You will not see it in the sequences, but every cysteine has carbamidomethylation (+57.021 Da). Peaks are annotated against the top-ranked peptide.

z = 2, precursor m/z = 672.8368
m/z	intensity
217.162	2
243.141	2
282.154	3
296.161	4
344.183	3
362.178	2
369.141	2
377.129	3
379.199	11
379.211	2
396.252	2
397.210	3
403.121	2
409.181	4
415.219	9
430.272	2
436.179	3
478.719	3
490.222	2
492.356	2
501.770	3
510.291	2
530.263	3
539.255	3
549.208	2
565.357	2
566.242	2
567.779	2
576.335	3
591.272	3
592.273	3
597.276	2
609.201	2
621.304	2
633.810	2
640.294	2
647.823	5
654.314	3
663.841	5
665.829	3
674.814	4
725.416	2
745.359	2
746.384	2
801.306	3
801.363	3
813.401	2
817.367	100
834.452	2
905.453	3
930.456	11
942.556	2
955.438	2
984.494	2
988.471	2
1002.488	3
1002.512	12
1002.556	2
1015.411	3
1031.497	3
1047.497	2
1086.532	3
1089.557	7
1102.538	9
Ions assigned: y4 at 490.222; y5 +T at 591.272; y7 +PE at 817.367; y8 +L at 930.456; y9 +T at 1031.497; y10 +A at 1102.538; b4 at 415.219; b9 at 984.494; b3-H2O at 296.161; b4-H2O at 397.210; b5-H2O at 510.291
Matches: {"ELATLPETEGER": "secure, 99%"}
PTMs: none
Chemical formula: C56H93N15O23
Calculated mass: 1343.6569 Da
Error: +1.6 ppm
Intensity explained: 48%
Backbone bonds with an ion: 7 of 11
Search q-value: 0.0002

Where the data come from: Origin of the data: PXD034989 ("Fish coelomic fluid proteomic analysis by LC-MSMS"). Digestion of the proteins employed trypsin. Spectra were acquired on timsTOF Pro.